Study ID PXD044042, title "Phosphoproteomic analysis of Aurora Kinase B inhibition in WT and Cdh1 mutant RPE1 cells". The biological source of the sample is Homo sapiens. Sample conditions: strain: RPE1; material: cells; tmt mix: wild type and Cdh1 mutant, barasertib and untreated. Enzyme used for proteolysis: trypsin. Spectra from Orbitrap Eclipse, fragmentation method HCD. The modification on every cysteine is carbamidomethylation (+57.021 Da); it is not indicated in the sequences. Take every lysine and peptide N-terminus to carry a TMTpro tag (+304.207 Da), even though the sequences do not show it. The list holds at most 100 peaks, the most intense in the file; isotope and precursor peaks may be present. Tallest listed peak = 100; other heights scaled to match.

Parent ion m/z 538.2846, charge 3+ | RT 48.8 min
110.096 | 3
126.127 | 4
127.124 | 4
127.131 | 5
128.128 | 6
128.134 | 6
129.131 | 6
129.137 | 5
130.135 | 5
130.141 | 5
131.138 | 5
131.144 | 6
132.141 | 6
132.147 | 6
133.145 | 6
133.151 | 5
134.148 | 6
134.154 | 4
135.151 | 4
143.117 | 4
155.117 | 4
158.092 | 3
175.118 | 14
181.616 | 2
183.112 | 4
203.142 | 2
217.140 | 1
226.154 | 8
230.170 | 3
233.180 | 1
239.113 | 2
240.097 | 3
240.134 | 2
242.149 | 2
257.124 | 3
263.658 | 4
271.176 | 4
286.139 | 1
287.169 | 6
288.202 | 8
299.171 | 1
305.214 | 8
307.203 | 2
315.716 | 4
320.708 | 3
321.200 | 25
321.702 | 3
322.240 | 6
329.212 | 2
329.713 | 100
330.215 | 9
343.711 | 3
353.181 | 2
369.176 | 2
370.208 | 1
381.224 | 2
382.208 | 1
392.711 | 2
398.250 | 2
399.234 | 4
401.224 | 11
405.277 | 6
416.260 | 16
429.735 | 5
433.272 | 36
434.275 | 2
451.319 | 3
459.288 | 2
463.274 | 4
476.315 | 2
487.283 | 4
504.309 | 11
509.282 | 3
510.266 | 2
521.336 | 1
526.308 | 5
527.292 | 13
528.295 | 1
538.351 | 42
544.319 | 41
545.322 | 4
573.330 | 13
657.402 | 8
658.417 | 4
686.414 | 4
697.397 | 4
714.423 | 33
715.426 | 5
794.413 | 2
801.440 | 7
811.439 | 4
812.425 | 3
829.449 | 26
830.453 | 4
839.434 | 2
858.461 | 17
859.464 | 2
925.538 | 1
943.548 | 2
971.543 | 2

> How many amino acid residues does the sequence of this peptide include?
11 residues.

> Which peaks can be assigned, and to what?
175.12  y1
288.20  y2
416.26  y3
544.32  y4
657.40  y5
714.42  y6
829.45  y7
433.27  b1
504.31  b2
158.09  y1-NH3
271.18  y2-NH3
398.25  y3-H2O
399.23  y3-NH3
526.31  y4-H2O
527.29  y4-NH3
697.40  y6-NH3
811.44  y7-H2O
812.43  y7-NH3
487.28  b2-NH3
573.33  b3-H3PO4
686.41  b4-H3PO4
801.44  b5-H3PO4
858.46  b6-H3PO4
971.54  b7-H3PO4
405.28  a1
476.32  a2
242.15  internal LQ
257.12  internal QQ
286.14  internal LDG
299.17  internal GLQ
370.21  internal LQQ
305.21  intact tag
126.13  reporter ion
127.12  reporter ion
127.13  reporter ion
128.13  reporter ion
128.13  reporter ion
129.13  reporter ion
129.14  reporter ion
130.14  reporter ion
130.14  reporter ion
131.14  reporter ion
131.14  reporter ion
132.14  reporter ion
132.15  reporter ion
133.15  reporter ion
133.15  reporter ion
134.15  reporter ion
134.15  reporter ion
135.15  reporter ion
434.28  b1 isotope
528.30  y4-NH3 isotope
545.32  y4 isotope
715.43  y6 isotope
830.45  y7 isotope
859.46  b6-H3PO4 isotope

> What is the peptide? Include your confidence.
* QAS[+79.9663]LDGLQQLR | 0.99

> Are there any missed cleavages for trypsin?
Zero missed sites.

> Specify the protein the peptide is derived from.
TBC1 domain family member 25 (TBC1D25, Q3MII6), residues 504 to 514.

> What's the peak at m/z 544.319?
It is y4 at m/z 544.319: the last 4 residues (QQLR), charge 1+.

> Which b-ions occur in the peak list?
b1 and b2.